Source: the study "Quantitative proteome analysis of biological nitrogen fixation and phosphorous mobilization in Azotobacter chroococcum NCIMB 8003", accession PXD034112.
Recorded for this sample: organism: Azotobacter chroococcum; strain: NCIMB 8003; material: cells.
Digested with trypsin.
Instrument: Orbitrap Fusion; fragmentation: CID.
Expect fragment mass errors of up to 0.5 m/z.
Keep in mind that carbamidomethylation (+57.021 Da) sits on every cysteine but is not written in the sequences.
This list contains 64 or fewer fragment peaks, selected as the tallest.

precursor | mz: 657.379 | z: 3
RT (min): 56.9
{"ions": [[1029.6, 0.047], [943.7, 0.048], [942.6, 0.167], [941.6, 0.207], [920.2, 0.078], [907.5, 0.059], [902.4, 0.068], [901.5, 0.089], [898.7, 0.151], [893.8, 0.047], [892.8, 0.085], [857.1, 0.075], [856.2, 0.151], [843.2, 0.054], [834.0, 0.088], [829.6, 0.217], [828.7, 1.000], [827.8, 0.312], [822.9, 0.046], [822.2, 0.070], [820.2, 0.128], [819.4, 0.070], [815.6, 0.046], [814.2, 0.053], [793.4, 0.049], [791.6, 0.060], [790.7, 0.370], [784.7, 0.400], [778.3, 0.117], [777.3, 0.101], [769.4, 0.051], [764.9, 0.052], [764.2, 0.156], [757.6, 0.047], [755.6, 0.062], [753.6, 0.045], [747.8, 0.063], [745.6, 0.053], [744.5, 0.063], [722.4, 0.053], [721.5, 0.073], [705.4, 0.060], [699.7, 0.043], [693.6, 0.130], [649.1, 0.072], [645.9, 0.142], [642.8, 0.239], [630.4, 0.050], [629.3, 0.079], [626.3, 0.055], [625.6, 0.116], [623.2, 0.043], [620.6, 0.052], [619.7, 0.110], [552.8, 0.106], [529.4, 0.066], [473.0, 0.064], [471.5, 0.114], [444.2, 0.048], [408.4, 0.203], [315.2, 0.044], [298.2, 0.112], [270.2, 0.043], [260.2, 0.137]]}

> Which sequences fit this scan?
1. WKEGEGTLKPSLDLVGKI - 0.99

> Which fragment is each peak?
260.2  y2
298.2  b2-NH3
315.2  b2
444.2  b3
471.5  y9++
529.4  y5
552.8  y16+++
642.8  y12++
721.5  b13++
757.6  y7
764.2  y15++
778.3  b14++
827.8  b15++
828.7  y16++
856.2  b16++
892.8  y17++
901.5  b8
920.2  b17++
941.6  y9
1029.6  b9